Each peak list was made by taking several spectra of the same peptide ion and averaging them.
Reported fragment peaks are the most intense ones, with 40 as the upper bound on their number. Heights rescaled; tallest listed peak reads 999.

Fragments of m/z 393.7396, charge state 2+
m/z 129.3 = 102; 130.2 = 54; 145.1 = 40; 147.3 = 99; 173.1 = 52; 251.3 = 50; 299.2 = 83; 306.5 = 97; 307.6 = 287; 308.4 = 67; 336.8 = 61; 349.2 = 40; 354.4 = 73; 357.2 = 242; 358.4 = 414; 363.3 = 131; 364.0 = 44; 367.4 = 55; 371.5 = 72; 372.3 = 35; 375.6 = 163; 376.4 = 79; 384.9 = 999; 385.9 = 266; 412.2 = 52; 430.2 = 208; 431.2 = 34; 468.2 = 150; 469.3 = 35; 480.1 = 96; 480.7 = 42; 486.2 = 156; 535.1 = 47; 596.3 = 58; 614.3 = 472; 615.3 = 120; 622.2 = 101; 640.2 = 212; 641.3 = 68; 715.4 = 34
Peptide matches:
1. ATKEPIK (0.99)
Chemical formula: C35H63N9O11 | Cleavages seen: 5 of 6
Identified fragments: 145.1 -> a2+, 173.1 -> b2+, 307.6 -> y5++, 357.2 -> y3+, 358.4 -> y6++, 384.9 -> parent-H2O++, 412.2 -> b4-H2O+, 430.2 -> b4+, 431.2 -> b4+ isotope, 468.2 -> y4-H2O+, 486.2 -> y4+, 596.3 -> y5-H2O+, 614.3 -> y5+, 615.3 -> y5+ isotope, 622.2 -> b6-H2O+, 640.2 -> b6+, 641.3 -> b6+ isotope, 715.4 -> y6+

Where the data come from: Species sampled: Escherichia coli. Spectra were acquired by CID fragmentation. The fragment scans are low resolution (about ±0.5 m/z).